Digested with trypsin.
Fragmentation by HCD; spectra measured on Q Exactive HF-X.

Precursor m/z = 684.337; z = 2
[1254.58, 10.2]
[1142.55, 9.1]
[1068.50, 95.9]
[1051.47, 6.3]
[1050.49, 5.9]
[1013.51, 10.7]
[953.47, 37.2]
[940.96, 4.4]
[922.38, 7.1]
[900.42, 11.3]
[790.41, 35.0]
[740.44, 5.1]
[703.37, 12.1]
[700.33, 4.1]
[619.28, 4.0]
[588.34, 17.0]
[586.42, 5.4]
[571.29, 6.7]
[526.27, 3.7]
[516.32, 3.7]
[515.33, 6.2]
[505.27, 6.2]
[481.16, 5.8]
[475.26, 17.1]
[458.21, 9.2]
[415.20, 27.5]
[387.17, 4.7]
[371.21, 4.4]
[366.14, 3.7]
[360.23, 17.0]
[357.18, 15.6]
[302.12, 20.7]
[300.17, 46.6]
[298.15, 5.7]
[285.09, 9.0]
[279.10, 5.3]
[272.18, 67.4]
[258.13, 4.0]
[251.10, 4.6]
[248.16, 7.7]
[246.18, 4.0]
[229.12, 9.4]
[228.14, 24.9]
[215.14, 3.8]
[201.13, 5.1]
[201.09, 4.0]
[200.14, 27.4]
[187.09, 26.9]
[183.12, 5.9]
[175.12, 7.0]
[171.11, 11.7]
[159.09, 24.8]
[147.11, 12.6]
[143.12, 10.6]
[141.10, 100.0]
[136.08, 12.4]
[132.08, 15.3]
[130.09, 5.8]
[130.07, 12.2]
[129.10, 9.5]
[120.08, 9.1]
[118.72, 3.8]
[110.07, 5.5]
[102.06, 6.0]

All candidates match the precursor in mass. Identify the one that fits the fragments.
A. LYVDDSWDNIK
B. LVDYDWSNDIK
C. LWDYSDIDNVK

Answer: C
Matches (b and y ions) = 2 for A, 2 for B and 12 for C.

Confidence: high
Peak labels: y9 (1068.50), a2 (272.18), b2 (300.17), y8 (953.47), y7 (790.41), b3 (415.20), immonium W (159.09), int WD (302.12), y4 (475.26), y5 (588.34), y3 (360.23), y1 (147.11), immonium Y (136.08), y6 (703.37), y10 (1254.58), y1-18 (129.10), int DI (229.12), y9-17 (1051.47), y9-18 (1050.49), int DYSD (481.16), y1-17 (130.09), int DY (279.10), int DI-28 (201.13), int YS (251.10), y10-17^2+ (619.28), y2 (246.18)